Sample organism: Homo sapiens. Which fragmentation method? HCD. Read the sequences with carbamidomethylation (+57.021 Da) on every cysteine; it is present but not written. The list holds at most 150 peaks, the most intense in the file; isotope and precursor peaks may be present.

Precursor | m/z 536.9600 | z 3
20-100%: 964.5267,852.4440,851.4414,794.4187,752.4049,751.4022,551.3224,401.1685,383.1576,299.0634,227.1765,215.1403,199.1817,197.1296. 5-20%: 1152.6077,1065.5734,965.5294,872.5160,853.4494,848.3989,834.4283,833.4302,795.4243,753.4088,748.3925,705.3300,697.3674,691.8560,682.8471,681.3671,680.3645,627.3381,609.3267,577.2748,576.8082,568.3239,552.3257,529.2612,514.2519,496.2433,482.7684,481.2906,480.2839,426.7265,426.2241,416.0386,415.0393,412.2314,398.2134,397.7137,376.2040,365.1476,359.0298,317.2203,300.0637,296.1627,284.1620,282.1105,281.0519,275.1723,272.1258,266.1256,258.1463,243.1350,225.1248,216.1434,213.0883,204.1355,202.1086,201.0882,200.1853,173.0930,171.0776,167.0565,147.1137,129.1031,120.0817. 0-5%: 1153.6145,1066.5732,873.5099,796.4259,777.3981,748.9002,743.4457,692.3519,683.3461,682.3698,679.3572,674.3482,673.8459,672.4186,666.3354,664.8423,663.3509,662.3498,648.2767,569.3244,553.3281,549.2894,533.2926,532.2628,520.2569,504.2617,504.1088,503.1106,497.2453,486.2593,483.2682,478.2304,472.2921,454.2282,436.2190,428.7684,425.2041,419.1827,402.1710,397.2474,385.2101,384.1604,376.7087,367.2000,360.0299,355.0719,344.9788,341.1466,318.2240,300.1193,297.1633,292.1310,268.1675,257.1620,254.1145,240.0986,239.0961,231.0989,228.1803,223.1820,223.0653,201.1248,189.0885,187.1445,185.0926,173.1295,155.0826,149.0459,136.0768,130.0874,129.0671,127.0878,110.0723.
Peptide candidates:
1) (ac)-ILSTSTIGPEGVHQK 98%
Modifications: acetylation on the N-terminus; Error: +3.9 ppm; Share of listed intensity explained: 32%; Precursor neutral mass: 1607.858 Da
Ions assigned: 110.0723 is immonium H, 129.1031 is y1-H2O, 130.0874 is y1-NH3, 147.1137 is y1, 257.1620 is y2-H2O, 258.1463 is y2-NH3, 268.1675 is int(IGP), 275.1723 is y2, 341.1466 is int(GPEG), 397.7137 is y7++, 398.2134 is y7++ iso1, 412.2314 is y3, 426.2241 is y8++, 426.7265 is y8++ iso1, 482.7684 is y9++, 483.2682 is y9++ iso1, 520.2569 is int(PEGVH), 533.2926 is y10++, 568.3239 is y5, 569.3244 is y5 iso1, 576.8082 is y11++, 627.3381 is y12++, 679.3572 is y6-H2O, 697.3674 is y6, 777.3981 is y7-NH3, 794.4187 is y7, 795.4243 is y7 iso1, 796.4259 is y7 iso2, 833.4302 is y8-H2O, 834.4283 is y8-H2O iso1, 851.4414 is y8, 852.4440 is y8 iso1, 853.4494 is y8 iso2, 964.5267 is y9, 965.5294 is y9 iso1, 1065.5734 is y10, 1066.5732 is y10 iso1, 1152.6077 is y11, 1153.6145 is y11 iso1